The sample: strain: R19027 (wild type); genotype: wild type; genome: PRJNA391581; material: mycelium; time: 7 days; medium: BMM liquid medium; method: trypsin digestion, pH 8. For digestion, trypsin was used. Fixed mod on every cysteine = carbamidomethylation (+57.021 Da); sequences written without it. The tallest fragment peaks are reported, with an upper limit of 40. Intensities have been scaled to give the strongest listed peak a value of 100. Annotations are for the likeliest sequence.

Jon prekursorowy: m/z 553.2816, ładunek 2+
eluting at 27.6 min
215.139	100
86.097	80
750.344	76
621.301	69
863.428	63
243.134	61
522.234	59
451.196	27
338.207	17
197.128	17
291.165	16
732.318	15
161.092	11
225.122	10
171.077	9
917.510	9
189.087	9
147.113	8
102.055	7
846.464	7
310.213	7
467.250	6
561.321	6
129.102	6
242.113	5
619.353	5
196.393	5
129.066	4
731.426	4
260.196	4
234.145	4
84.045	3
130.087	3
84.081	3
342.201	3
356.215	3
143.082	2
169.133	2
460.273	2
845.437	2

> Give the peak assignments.
147.113 = y1; 234.145 = y2; 291.165 = y3; 451.196 = y4; 522.234 = y5; 621.301 = y6; 750.344 = y7; 863.428 = y8; 243.134 = b2; 356.215 = b3; 129.102 = y1-18; 130.087 = y1-17; 225.122 = b2-18; 338.207 = b3-18; 467.250 = b4-18; 102.055 = a1; 215.139 = a2; 342.201 = internal IEV; 84.045 = imm. E-18; 84.081 = imm. K-17; 86.097 = imm. L/I

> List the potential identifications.
- EIIEVACGSK (very high, 99%)